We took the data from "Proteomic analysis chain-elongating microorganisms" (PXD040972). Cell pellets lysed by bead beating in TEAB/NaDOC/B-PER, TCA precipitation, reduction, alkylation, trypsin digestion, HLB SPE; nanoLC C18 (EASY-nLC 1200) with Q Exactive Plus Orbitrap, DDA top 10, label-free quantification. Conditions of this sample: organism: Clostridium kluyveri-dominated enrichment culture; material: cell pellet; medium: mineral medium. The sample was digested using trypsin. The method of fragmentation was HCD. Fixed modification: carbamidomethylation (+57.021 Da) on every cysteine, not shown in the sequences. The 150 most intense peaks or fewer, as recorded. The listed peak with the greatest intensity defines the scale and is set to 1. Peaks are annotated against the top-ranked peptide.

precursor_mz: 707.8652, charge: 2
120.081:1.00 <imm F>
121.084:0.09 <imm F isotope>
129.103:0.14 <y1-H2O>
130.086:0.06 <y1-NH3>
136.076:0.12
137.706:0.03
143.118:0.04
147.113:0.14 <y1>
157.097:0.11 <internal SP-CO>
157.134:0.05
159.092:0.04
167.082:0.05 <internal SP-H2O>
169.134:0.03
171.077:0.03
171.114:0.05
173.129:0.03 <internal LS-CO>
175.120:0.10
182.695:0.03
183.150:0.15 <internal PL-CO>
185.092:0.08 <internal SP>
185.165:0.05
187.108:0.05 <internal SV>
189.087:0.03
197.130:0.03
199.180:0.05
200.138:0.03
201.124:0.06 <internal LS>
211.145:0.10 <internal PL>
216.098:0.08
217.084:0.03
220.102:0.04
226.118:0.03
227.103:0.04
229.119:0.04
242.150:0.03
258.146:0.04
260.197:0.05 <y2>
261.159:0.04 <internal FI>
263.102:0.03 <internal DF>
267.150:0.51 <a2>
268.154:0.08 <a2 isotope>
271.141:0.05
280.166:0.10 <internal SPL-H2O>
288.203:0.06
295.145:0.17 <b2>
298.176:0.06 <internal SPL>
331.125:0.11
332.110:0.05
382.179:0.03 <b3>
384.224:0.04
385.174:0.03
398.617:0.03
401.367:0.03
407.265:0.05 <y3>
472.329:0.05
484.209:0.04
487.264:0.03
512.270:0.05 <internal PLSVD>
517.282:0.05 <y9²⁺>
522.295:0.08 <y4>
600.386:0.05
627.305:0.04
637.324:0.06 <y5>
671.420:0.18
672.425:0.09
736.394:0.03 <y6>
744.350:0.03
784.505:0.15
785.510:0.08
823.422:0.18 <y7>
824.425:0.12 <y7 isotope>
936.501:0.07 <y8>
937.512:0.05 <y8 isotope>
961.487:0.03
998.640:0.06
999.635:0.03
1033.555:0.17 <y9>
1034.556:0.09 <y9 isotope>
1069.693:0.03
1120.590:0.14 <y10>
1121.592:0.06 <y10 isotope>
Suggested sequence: FFSPLSVDDFIK
Chance of being right: 0.99
Other candidates: nothing close
PTMs: none; Elemental formula: C69H99N13O19; Calculated monoisotopic mass: 1413.7180 Da; Explained intensity: 65%; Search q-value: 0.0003; Precursor neutral mass: 1413.716 Da